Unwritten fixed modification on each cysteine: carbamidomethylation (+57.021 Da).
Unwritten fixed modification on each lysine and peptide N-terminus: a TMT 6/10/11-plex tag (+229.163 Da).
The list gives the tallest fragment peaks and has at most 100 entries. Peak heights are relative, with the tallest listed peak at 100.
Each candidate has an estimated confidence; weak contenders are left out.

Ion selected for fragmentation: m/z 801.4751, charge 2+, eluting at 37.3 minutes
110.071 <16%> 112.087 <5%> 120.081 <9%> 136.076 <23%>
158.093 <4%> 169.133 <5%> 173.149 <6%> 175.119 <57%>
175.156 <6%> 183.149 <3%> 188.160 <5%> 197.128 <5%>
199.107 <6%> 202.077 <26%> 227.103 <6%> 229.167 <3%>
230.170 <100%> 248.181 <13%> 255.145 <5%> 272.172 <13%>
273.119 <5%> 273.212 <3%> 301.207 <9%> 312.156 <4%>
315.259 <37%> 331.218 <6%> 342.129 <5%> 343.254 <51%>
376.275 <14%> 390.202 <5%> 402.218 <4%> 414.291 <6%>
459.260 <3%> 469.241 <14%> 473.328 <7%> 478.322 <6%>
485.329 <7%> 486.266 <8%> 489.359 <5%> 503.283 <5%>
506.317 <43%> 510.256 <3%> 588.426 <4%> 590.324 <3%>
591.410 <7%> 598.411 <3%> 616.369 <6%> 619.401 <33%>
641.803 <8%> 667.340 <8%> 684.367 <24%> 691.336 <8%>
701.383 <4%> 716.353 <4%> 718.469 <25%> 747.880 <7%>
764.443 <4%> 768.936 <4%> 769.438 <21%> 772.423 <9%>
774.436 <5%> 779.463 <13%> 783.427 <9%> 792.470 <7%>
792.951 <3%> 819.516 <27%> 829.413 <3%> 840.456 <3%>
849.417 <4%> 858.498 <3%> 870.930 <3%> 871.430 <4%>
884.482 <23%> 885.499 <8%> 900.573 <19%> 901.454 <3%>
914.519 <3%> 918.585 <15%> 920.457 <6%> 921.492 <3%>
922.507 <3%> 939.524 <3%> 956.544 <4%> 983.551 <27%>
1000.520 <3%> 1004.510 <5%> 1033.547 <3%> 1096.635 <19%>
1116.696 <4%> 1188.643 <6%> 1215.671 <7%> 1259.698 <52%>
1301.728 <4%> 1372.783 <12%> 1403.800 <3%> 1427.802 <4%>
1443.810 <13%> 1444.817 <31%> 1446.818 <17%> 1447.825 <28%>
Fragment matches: 175.119: y1; 486.266: y4; 684.367: y6; 884.482: y8; 983.551: y9; 1096.635: y10; 1259.698: y11; 343.254: b1; 506.317: b2; 619.401: b3; 718.469: b4; 819.516: b5; 918.585: b6; 1116.696: b8; 158.093: y1-17; 273.119: y2-17; 469.241: y4-17; 667.340: y6-17; 900.573: b6-18; 315.259: a1; 478.322: a2; 591.410: a3; 792.470: prec-18^2; 169.133: internal VP-28; 197.128: internal VP; 199.107: internal PT; 312.156: internal PVD; 510.256: internal PTPVD; 112.087: imm R-17; 136.076: imm Y; 230.170: intact tag
Leading candidate: IYIVTVPTPVDR
How sure: firm, 99%
Modified residues: only the fixed ones
Theoretical neutral mass: 1600.9391 Da
Precursor error: -2.2 ppm
Protein match: Nucleotide sugar dehydrogenase (EU348_16750, A0A411DQT2)
Location: 88-99

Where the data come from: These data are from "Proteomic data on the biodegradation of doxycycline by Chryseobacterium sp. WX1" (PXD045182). The analysed material came from Chryseobacterium sp. P567. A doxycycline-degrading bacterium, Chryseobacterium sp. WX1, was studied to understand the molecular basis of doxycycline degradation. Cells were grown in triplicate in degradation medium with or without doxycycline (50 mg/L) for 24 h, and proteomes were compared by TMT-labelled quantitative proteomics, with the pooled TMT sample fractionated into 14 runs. Recorded for this sample: strain: WX1; material: cells; time: 24 h; medium: doxycycline degradation medium. Peptides were generated by digestion with trypsin. Spectra were recorded on Orbitrap Exploris 480 using HCD fragmentation.